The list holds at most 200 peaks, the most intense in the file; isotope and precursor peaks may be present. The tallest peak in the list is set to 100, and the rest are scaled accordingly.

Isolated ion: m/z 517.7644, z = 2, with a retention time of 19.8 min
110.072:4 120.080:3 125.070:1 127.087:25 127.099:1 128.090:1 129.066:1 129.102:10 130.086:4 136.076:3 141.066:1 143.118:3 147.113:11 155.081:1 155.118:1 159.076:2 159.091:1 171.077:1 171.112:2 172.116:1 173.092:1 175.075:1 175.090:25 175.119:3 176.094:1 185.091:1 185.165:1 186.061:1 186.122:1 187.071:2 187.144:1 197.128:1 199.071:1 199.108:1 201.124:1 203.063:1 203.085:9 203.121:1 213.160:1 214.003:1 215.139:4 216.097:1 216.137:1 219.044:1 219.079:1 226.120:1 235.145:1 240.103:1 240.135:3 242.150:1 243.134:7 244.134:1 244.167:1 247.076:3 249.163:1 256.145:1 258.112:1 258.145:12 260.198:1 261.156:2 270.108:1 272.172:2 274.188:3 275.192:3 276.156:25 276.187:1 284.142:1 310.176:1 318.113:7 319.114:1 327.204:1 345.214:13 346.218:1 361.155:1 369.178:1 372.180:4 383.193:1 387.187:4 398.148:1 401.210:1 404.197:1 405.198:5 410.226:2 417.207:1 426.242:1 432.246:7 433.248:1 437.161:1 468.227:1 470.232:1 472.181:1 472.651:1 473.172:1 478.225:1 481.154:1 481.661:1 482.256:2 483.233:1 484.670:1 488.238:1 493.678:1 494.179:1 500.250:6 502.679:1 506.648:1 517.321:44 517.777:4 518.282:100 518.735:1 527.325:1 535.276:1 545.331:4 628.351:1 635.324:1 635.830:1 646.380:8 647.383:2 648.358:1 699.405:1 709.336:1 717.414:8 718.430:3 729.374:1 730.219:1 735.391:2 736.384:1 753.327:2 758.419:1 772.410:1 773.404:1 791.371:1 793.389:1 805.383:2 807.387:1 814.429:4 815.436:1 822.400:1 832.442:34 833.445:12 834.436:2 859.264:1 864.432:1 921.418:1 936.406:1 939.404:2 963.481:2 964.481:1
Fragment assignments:
* 129.102 = y(1)-H2O+
* 130.086 = y(1)-NH3+
* 147.113 = y(1)+
* 175.090 = a(2)+
* 176.094 = a(2)+ isotope
* 203.085 = b(2)+
* 318.113 = b(3)+
* 319.114 = b(3)+ isotope
* 327.204 = y(3)-H2O+
* 345.214 = y(3)+
* 346.218 = y(3)+ isotope
* 432.246 = y(4)+
* 433.248 = y(4)+ isotope
* 472.181 = b(5)-H2O+
* 545.331 = y(5)+
* 646.380 = y(6)+
* 647.383 = y(6)+ isotope
* 699.405 = y(7)-H2O+
* 717.414 = y(7)+
* 814.429 = y(8)-H2O+
* 815.436 = y(8)-H2O+ isotope
* 832.442 = y(8)+
* 833.445 = y(8)+ isotope
* 963.481 = y(9)+
* 964.481 = y(9)+ isotope
Top hit: AMDATLSPTK
Confidence: 0.99
Elemental formula: C43H75N11O16S
Precursor mass error: +2.8 ppm
Share of listed intensity explained: 31%
Cleavages seen: 8 of 9
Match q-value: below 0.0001
Neutral mass: 1033.514 Da
Probable co-eluting peptide: GLESTTLADK/2 at m/z 517.77, with b(2)+ 171.112, b(4)+ 387.187, b(5)+ 488.238, y(6)+ 648.358, y(7)+ 735.391, b(8)+ 773.404, y(8)+ 864.432

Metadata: Biological source: Mus musculus. Nuclear/cytoplasmic protein kit extraction, sonication, acetone precipitation, trypsin digestion, DTT/IAA; nanoLC (EASY-nLC 1200, 25 cm C18, 90 min gradient) on Orbitrap Exploris 480 with FAIMS (-45/-65 V), DDA top-25 HCD. Sample details: material: primary myoblasts; genotype: floxed control (Tnf flox); time: 2 days differentiation; extract: nuclear protein fraction. Protease for the digest: trypsin. Instrument: Orbitrap Exploris 480; fragmentation: HCD.